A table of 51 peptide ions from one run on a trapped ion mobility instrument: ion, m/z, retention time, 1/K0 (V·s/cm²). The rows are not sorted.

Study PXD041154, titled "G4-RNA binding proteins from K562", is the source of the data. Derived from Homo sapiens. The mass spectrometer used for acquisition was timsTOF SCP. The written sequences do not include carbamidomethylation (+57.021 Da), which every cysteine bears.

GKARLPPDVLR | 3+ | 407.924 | 14.4 min | 0.755
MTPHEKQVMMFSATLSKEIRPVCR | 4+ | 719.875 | 27.9 min | 0.955
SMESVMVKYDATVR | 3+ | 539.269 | 24.6 min | 0.848
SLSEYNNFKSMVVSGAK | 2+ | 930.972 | 26.5 min | 1.131
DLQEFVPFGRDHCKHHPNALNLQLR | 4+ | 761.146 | 27.6 min | 0.990
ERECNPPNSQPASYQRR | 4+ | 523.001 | 8.8 min | 0.807
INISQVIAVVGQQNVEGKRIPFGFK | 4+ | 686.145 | 40.7 min | 0.904
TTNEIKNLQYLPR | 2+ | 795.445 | 22.9 min | 1.058
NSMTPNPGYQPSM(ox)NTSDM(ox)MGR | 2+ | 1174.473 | 18.6 min | 1.190
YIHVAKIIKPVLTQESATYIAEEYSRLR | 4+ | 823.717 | 32.3 min | 1.098
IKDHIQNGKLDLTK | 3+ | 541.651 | 13.1 min | 0.800
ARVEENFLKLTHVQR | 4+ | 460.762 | 21.6 min | 0.769
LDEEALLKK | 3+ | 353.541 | 18.0 min | 0.685
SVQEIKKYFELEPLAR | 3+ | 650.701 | 30.4 min | 0.923
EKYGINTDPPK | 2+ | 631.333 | 13.8 min | 0.933
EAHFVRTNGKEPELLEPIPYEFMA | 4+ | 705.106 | 34.9 min | 0.823
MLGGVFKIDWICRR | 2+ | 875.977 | 32.8 min | 1.139
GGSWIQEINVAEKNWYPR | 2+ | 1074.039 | 38.6 min | 1.283
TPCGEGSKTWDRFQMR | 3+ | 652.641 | 19.7 min | 0.885
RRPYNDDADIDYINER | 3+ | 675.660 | 18.0 min | 0.893
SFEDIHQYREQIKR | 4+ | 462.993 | 16.5 min | 0.763
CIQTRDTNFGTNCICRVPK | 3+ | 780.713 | 17.9 min | 0.988
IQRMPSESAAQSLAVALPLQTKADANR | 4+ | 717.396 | 27.8 min | 1.015
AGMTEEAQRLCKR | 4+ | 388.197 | 13.4 min | 0.688
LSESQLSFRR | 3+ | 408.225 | 17.9 min | 0.721
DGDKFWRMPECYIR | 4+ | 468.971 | 29.5 min | 0.810
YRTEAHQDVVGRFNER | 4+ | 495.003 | 13.3 min | 0.809
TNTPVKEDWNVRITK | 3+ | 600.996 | 18.5 min | 0.860
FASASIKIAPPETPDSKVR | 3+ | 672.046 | 20.1 min | 0.912
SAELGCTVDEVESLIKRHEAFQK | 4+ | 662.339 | 35.8 min | 0.863
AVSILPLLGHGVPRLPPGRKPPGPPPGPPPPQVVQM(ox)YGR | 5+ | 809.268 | 30.2 min | 1.069
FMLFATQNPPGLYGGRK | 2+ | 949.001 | 31.3 min | 1.178
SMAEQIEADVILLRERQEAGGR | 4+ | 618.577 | 36.8 min | 0.832
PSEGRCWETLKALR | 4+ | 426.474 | 20.8 min | 0.773
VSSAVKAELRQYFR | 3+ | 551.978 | 23.8 min | 0.837
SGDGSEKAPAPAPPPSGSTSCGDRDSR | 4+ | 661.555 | 9.6 min | 0.905
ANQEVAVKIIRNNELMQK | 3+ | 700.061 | 21.3 min | 0.934
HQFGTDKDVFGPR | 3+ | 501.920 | 16.6 min | 0.796
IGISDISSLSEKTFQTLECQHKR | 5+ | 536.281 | 35.4 min | 0.790
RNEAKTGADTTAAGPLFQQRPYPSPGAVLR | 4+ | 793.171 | 24.2 min | 1.013
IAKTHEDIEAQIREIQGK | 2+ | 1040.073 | 20.6 min | 1.135
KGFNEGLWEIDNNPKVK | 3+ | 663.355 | 23.9 min | 0.923
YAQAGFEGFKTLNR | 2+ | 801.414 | 23.3 min | 1.109
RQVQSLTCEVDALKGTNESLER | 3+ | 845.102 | 24.2 min | 1.060
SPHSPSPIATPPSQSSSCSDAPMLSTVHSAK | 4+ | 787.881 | 19.4 min | 0.980
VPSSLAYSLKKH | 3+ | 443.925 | 15.4 min | 0.769
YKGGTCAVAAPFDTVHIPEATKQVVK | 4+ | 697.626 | 23.9 min | 0.960
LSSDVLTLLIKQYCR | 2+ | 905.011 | 41.2 min | 1.181
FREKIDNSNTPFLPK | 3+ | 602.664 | 20.3 min | 0.887
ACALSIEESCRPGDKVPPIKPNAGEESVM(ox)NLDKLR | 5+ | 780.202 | 24.5 min | 1.048
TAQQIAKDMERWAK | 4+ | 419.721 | 24.5 min | 0.723